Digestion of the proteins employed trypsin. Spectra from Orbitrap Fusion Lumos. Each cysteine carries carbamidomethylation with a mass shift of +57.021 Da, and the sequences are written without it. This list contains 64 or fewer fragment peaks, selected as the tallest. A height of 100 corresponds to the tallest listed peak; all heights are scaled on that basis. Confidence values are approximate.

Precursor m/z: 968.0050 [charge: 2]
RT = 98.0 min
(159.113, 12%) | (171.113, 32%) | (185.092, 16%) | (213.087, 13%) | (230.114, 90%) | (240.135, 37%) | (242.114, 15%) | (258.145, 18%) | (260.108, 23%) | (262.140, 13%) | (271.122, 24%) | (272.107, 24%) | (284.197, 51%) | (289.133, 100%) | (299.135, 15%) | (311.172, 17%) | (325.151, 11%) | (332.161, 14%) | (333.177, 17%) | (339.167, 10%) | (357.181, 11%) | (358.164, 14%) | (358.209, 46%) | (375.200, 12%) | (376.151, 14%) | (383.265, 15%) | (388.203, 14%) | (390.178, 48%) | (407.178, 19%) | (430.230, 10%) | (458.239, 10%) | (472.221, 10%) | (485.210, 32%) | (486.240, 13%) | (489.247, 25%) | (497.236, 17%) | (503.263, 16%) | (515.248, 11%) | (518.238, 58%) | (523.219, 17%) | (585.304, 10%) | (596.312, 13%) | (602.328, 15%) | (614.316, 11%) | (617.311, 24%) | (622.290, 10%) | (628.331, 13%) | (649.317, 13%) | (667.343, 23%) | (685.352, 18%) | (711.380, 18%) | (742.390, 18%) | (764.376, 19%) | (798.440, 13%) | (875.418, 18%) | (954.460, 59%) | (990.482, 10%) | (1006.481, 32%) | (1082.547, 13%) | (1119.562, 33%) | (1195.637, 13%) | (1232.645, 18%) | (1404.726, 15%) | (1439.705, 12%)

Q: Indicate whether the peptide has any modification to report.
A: No reportable modification.

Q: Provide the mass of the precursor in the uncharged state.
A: Subtract 1.00728 from the m/z and multiply the result by 2: 1933.995 Da.

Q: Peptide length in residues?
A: 18 amino acid residues.

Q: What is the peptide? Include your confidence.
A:
1. GISATTTALLNQFVCKPN: confident

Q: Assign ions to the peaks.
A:
m/z 171.113: b(2)
m/z 213.087: y(2)-17
m/z 230.114: y(2)
m/z 240.135: b(3)-18
m/z 258.145: b(3)
m/z 311.172: b(4)-18
m/z 358.209: y(3)
m/z 375.200: int. QFV
m/z 388.203: int. VCK
m/z 390.178: int. NQF
m/z 407.178: int. FVC
m/z 430.230: b(5)
m/z 489.247: int. NQFV
m/z 503.263: int. LNQF
m/z 518.238: y(4)
m/z 614.316: b(7)-18
m/z 617.311: y(5)
m/z 685.352: b(8)-18
m/z 764.376: y(6)
m/z 798.440: b(9)-18
m/z 1006.481: y(8)
m/z 1119.562: y(9)
m/z 1232.645: y(10)
m/z 1404.726: y(12)

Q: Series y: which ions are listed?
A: y2, y3, y4, y5, y6, y8, y9, y10 and y12.